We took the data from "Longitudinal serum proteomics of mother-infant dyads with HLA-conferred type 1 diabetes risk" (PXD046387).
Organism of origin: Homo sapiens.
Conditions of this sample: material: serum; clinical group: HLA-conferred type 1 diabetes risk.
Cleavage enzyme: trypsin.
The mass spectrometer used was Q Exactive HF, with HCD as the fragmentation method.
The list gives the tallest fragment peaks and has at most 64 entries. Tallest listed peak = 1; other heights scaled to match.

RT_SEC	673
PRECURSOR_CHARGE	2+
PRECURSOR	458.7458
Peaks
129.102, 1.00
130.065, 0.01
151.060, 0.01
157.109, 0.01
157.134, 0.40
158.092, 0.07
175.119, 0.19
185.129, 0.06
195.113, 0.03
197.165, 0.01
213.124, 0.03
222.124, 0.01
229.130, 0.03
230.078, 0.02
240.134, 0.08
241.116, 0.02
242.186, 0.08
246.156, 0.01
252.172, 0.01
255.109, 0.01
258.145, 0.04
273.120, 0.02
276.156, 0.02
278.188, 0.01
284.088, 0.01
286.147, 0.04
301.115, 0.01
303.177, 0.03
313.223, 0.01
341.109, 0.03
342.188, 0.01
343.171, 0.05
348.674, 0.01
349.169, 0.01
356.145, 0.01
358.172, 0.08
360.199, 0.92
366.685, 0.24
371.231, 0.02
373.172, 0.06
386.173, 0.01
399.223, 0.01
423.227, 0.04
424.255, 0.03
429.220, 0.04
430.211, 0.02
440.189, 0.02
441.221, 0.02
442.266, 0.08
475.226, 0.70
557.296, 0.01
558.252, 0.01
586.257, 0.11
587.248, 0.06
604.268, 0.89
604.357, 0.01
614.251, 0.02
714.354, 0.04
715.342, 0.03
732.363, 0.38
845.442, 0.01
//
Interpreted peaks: {"y1-H2O": 157.109, "a2": 157.134, "y1-NH3": 158.092, "y1": 175.119, "b2": 185.129, "b4-NH3++": 213.124, "int(KE-H2O)": 240.134, "int(IK)": 242.186, "int(KE)": 258.145, "int(DQG)": 301.115, "b3": 313.223, "y3-H2O": 342.188, "y3-NH3": 343.171, "y6-NH3++": 358.172, "y3": 360.199, "y6++": 366.685, "int(IKE)": 371.231, "int(KED)": 373.172, "y7++": 423.227, "b4-H2O": 424.255, "b4": 442.266, "y4": 475.226, "b5": 557.296, "y5-H2O": 586.257, "y5-NH3": 587.248, "y5": 604.268, "y6-H2O": 714.354, "y6-NH3": 715.342, "y6": 732.363, "y7": 845.442}
Leading candidate: AIKEDQGR
Conf.: 0.75
Competing matches: other [0.25]